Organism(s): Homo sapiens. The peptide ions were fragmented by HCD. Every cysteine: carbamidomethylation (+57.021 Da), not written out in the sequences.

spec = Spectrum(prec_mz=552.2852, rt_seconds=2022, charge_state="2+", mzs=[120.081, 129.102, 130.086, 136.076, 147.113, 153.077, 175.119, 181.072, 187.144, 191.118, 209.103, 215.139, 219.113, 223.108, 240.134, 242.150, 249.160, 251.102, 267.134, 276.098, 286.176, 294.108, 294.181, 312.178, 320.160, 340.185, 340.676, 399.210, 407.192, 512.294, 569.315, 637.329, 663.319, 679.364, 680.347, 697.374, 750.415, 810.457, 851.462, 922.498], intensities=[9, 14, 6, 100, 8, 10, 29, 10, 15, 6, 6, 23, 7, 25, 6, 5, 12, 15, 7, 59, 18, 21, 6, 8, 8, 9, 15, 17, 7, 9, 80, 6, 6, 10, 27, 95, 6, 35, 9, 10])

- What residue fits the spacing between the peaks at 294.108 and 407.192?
  The residue matching the gap of 113.084 is leucine or isoleucine (L/I), residue mass 113.084.

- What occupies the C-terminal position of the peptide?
  Arginine, i.e. R.

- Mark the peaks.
  y1 175.119; y2 312.178; y3 399.210; y4 512.294; y5 569.315; y6 697.374; y7 810.457; b2 294.108; b3 407.192; y6-H2O 679.364; y6-NH3 680.347; y6-H2O++ 340.185; y6-NH3++ 340.676; b2-H2O 276.098; int(IQ) 242.150; imm. Y 136.076

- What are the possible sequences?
  (+43.01)-SYIQGLSHR
Confidence in the match: almost certain, 99%

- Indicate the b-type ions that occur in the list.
  b2 and b3.